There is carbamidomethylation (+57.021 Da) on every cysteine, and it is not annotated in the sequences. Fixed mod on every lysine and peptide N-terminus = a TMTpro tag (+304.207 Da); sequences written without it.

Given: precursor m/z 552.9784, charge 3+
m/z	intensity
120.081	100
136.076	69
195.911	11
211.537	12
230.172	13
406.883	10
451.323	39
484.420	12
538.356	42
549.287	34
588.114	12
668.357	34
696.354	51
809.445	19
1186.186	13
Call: DEFIFYSK (99%)
Modified residues: only the fixed ones | Calculated mass: 1655.9056 Da | Matched intensity: 82% | Bond coverage: 5 of 7 | From protein: Uridine-cytidine kinase-like 1 (Uckl1, Q91YL3) | Protein's organism: Mus musculus | Observed mass: 1655.913 Da | Order not fixed by the main ion series: D1-E2, F5-Y6
Ions assigned: 451.323 = y1 +K, 538.356 = y2 +S, 549.287 = b2 +DE, 696.354 = b3 +F, 809.445 = b4 +I, 668.357 = a3, 120.081 = immonium F, 136.076 = immonium Y

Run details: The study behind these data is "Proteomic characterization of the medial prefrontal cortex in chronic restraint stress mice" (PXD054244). The origin of the sample is Mus musculus. Experimental condition: material: medial prefrontal cortex. Protein cleavage by trypsin. MS/MS acquired on Orbitrap Fusion Lumos.